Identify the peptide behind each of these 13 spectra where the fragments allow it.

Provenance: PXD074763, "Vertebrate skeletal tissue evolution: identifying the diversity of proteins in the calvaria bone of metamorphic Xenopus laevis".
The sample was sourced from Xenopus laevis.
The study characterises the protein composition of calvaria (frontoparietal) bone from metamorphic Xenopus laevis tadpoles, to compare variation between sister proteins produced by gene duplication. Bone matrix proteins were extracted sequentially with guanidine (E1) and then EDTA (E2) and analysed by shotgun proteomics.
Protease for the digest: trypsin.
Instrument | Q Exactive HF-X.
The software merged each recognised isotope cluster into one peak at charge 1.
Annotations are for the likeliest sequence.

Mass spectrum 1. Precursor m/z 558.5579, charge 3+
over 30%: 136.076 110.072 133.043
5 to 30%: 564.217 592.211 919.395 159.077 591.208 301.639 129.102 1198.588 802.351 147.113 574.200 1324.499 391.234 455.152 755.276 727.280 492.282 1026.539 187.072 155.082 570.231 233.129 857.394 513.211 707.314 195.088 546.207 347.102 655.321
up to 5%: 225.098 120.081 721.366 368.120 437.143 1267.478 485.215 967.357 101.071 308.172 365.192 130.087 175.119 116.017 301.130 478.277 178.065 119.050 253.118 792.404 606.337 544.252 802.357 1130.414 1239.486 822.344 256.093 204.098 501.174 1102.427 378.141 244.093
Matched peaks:
253.118,y2
544.252,y5
707.314,y6
822.344,y7
919.395,y8
368.120,b3
455.152,b4
592.211,b5
755.276,b6
378.141,b6++
967.357,b8
1130.414,b9
1267.478,b10
1324.499,b11
437.143,b4-H2O
574.200,b5-H2O
564.217,a5
727.280,a6
1102.427,a9
1239.486,a10
155.082,internal GP
195.088,internal HG
225.098,internal HS
301.130,internal HY
485.215,internal SHYP
513.211,internal HYPD
570.231,internal PDYHG
110.072,imm(H)
136.076,imm(Y)
Best candidate: DDHSHYPDYHGPYA
P(correct): 99%
Monoisotopic mass: 1672.6542 Da | Error: -1.4 ppm | Peptide ends: one end was not made by the enzyme

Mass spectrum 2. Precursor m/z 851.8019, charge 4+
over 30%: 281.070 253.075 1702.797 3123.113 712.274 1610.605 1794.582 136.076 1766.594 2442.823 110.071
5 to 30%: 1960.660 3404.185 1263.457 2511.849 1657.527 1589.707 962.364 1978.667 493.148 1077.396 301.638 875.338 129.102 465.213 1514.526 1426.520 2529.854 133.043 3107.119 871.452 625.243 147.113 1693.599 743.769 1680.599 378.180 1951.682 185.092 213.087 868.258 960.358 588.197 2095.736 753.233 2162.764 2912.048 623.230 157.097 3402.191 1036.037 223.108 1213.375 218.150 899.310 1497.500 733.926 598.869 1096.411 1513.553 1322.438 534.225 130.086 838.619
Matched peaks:
147.113,y1
218.150,y2
378.180,y3
465.213,y4
625.243,y5
712.274,y6
875.338,y7
962.364,y8
1077.396,y9
1263.457,y11
1426.520,y12
1513.553,y13
1610.605,y14
1096.411,y18++
2912.048,y24
281.070,b2
493.148,b4
753.233,b6
868.258,b7
1213.375,b10
1497.500,b12
1657.527,b13
1794.582,b14
598.869,b14+++
1978.667,b16
2442.823,b20
2529.854,b21
129.102,y1-H2O
130.086,y1-NH3
623.230,y11-H2O++
3107.119,y26-NH3
1960.660,b16-H2O
2511.849,b21-H2O
253.075,a2
1766.594,a14
3404.185,precursor
157.097,internal PS-CO
185.092,internal PS
213.087,internal PD
588.197,internal PDMED
110.071,imm(H)
133.043,imm(C(cam))
136.076,imm(Y)
Best candidate: C[Pyro-carbamidomethyl]HPDMEDGC[Carbamidomethyl]QHFC[Carbamidomethyl]HPSYGEDSYSC[Carbamidomethyl]SC[Carbamidomethyl]AK
P(correct): 75%

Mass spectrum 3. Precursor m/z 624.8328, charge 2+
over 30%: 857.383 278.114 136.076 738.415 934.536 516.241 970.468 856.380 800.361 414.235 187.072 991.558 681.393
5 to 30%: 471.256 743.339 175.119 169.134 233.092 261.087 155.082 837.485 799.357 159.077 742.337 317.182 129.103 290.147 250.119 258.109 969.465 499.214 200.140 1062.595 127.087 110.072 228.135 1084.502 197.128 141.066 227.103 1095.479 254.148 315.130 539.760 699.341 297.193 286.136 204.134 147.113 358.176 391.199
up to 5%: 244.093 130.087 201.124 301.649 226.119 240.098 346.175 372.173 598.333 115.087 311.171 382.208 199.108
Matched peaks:
147.113,y1
204.134,y2
317.182,y3
414.235,y4
471.256,y5
681.393,y7
738.415,y8
837.485,y9
934.536,y10
991.558,y11
1062.595,y12
187.072,b2
258.109,b3
315.130,b4
129.103,y1-H2O
130.087,y1-NH3
240.098,b3-H2O
159.077,a2
226.119,internal AGP
254.148,internal GPV
311.171,internal GPVG
Best candidate: GEAGPVGPLGPP[Oxidation]GK
P(correct): 75%

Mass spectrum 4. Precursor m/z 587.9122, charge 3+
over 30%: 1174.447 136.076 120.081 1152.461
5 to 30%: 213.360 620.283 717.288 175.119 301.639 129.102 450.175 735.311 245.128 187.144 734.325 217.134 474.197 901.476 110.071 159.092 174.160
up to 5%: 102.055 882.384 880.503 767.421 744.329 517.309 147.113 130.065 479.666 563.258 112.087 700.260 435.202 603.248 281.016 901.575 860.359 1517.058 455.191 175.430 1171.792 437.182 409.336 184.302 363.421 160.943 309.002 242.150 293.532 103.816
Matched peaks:
175.119,y1
450.175,y3
563.258,y4
620.283,y5
735.311,y6
882.384,y7
474.197,b4
717.288,b6
603.248,y5-NH3
301.639,y5-H2O++
700.260,b6-NH3
217.134,internal PF-CO
245.128,internal PF
102.055,imm(E)
112.087,imm(R-NH3)
120.081,imm(F)
136.076,imm(Y)
Best candidate: NPFDNEYFN[Deamidated]GIC[Carbamidomethyl]DR
P(correct): 90%
Monoisotopic mass: 1760.7100 Da | Error: +2.7 ppm

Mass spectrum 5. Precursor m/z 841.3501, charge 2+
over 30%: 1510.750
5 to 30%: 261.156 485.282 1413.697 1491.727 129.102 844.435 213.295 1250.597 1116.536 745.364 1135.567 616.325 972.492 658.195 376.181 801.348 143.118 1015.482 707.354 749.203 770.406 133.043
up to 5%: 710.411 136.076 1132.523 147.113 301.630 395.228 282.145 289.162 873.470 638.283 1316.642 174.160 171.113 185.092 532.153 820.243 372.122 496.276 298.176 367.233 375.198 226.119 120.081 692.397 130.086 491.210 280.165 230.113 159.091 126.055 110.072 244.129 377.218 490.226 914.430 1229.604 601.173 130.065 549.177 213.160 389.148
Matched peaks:
289.162,y3
485.282,y5
616.325,y6
745.364,y7
844.435,y8
972.492,y10
1132.523,y11
389.148,b3
549.177,b4
133.043,a1
Best candidate: C[Carbamidomethyl]LDC[Carbamidomethyl]C[Carbamidomethyl]GAVEMPVGGR via the M+1 peak
P(correct): 99%
Monoisotopic mass: 1679.6888 Da

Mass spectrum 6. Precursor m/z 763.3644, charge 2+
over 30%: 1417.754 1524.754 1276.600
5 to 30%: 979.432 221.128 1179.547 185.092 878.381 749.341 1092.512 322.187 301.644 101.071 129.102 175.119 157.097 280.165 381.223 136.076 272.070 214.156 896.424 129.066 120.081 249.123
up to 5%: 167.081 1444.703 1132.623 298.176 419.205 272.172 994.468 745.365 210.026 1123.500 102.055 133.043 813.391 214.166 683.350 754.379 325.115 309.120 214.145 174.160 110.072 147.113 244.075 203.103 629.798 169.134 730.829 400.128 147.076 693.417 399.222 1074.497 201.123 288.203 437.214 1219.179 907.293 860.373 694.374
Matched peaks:
175.119,y1
749.341,y6
878.381,y7
979.432,y8
1092.512,y9
1179.547,y10
1276.600,y11
249.123,b2
860.373,y7-H2O
1074.497,y9-H2O
629.798,y11-H2O++
221.128,a2
280.165,internal PSI-H2O
298.176,internal PSI
399.222,internal PSIT
101.071,imm(Q)
102.055,imm(E)
120.081,imm(F)
Best candidate: TFPSITESEETQR via the M+1 peak
P(correct): 99%
Monoisotopic mass: 1523.7104 Da

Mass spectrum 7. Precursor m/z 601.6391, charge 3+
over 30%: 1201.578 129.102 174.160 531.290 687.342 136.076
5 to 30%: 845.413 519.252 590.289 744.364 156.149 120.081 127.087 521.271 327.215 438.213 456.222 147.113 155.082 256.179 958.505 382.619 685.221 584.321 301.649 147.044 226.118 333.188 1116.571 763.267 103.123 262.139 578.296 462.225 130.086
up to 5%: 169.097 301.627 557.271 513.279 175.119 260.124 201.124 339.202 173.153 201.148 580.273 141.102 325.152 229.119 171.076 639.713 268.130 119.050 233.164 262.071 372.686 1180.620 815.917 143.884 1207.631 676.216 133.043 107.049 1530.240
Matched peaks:
175.119,y1
333.188,y3
462.225,y4
519.252,y5
590.289,y6
687.342,y7
744.364,y8
372.686,y8++
155.082,b2
268.130,b3
325.152,b4
521.271,b6
578.296,b7
845.413,b10
958.505,b11
1116.571,b13
815.917,y18-H2O++
127.087,a2
226.118,internal GPA
Best candidate: GPP[Oxidation]GPVGPP[Oxidation]GLTGPAGETGR
P(correct): 65%

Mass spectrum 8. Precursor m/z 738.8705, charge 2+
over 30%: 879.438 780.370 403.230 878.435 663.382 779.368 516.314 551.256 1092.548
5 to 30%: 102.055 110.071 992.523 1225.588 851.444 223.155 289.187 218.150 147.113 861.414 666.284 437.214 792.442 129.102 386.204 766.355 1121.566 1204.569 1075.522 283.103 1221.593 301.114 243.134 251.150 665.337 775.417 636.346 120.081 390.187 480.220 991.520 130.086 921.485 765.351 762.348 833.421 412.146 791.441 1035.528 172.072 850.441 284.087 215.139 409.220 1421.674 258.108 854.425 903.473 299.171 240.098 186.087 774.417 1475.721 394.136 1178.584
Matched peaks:
1225.588,y10
251.150,b2
437.214,b4
223.155,a2
409.220,a4
102.055,imm(E)
110.071,imm(H)
Best candidate: HIADMYNLLTER via the M+1 peak
P(correct): 30%

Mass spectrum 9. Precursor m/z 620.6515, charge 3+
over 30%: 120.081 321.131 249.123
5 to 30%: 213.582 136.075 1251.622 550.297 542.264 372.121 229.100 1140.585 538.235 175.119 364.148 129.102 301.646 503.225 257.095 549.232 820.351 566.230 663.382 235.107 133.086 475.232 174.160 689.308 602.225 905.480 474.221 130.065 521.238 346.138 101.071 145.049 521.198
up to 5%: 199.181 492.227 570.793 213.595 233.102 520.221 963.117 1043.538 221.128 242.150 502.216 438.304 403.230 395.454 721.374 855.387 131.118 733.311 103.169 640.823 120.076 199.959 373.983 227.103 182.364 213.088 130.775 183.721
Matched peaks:
175.119,y1
403.230,y3
550.297,y4
663.382,y5
905.480,y7
229.100,b2
542.264,b5
855.387,b8
101.071,imm(Q)
120.081,imm(F)
Best candidate: MPP[Oxidation]TVPESVNQLFLDR via the M+1 peak
P(correct): 75%
Competing matches: M[Oxidation]PPTVPESVNQLFLDR via the M+1 peak (confidence 5%)
These differ only in where the modification sits.

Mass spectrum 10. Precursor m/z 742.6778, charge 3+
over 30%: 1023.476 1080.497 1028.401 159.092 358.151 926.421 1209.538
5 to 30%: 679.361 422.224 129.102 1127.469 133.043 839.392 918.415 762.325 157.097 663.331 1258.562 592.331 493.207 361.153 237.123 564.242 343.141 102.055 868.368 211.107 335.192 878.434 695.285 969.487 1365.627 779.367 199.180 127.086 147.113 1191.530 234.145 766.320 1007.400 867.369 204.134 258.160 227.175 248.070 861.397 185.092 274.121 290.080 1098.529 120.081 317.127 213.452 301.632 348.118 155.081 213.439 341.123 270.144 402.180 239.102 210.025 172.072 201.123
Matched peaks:
147.113,y1
234.145,y2
335.192,y3
422.224,y4
592.331,y6
679.361,y7
839.392,y8
926.421,y9
1023.476,y10
1080.497,y11
1209.538,y12
1365.627,y14
201.123,b2
361.153,b3
762.325,b6
861.397,b7
918.415,b8
129.102,y1-H2O
1191.530,y12-H2O
343.141,b3-H2O
127.086,internal GP-CO
155.081,internal GP
157.097,internal VG
185.092,internal PS
248.070,internal SC[Carbamidomethyl]
274.121,internal C[Carbamidomethyl]I
317.127,internal C[Carbamidomethyl]VG
402.180,internal C[Carbamidomethyl]IQ
102.055,imm(E)
133.043,imm(C(cam))
Best candidate: LSC[Carbamidomethyl]IQC[Carbamidomethyl]VGVEGPSC[Carbamidomethyl]SGISTSK
P(correct): 99%
Monoisotopic mass: 2225.0126 Da | Error: -0.5 ppm | Peptide ends: one end was not made by the enzyme

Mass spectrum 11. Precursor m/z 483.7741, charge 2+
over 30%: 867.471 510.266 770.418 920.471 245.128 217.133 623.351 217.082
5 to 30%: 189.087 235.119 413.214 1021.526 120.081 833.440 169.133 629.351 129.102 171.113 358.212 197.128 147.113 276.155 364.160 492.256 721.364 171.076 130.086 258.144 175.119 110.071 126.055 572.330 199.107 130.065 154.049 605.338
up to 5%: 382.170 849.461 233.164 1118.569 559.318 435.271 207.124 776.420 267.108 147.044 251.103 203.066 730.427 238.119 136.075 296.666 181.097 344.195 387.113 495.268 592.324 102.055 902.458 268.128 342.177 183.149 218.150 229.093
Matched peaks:
147.113,y1
276.155,y2
413.214,y3
510.266,y4
623.351,y5
770.418,y6
867.471,y7
197.128,b2
344.195,b3
129.102,y1-H2O
130.086,y1-NH3
258.144,y2-H2O
492.256,y4-H2O
605.338,y5-H2O
849.461,y7-H2O
169.133,a2
207.124,internal PH-CO
217.133,internal PF-CO
235.119,internal PH
245.128,internal PF
267.108,internal HE
358.212,internal PFL
364.160,internal PHE
495.268,internal FLPH
592.324,internal PFLPH
721.364,internal PFLPHE
102.055,imm(E)
110.071,imm(H)
120.081,imm(F)
Best candidate: VPFLPHEK
P(correct): 99%
Monoisotopic mass: 965.5335 Da | Error: +0.2 ppm | Peptide ends: one end was not made by the enzyme

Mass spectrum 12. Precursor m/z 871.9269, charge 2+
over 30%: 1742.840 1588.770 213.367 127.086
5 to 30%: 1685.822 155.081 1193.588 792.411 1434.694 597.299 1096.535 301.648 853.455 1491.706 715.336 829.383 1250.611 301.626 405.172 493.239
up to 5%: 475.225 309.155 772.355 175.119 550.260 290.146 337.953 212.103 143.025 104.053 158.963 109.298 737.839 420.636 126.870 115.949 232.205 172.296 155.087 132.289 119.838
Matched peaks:
175.119,y1
715.336,y7
772.355,y8
829.383,y9
1096.535,y12
1193.588,y13
597.299,y13++
1250.611,y14
1434.694,y16
1491.706,y17
1588.770,y18
1685.822,y19
155.081,b2
309.155,b4
493.239,b6
550.260,b7
475.225,b6-H2O
127.086,a2
1742.840,precursor
212.103,internal GGP
Best candidate: GPPGPSGPPGLGGPP[Oxidation]GESGR
P(correct): 65%
Competing matches: GPPGPSGPPGLGGP[Oxidation]PGESGR (confidence 10%)
These differ only in where the modification sits.

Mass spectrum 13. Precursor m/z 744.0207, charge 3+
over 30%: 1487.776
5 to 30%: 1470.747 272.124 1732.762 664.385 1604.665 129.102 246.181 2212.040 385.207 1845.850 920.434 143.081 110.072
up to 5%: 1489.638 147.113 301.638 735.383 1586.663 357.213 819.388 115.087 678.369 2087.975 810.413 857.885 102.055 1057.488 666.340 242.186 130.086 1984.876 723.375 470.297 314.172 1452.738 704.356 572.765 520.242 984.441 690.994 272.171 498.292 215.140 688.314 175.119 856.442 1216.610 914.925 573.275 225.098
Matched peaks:
147.113,y1
246.181,y2
704.356,y6
819.388,y7
920.434,y8
1057.488,y9
572.765,y10++
1489.638,y13
1604.665,y14
1732.762,y15
1845.850,y16
2087.975,y18
143.081,b2
272.124,b3
385.207,b4
498.292,b5
856.442,b8
1984.876,b18
129.102,y1-H2O
130.086,y1-NH3
357.213,y3-H2O
520.242,y9-H2O++
1586.663,y14-H2O
857.885,y15-H2O++
115.087,a2
470.297,a5
225.098,internal SH
242.186,internal LK
314.172,internal AEI
102.055,imm(E)
110.072,imm(H)
Best candidate: AAEILKN[Deamidated]DTESHTDNQSEVK
P(correct): 98%
Monoisotopic mass: 2229.0397 Da | Error: +0.3 ppm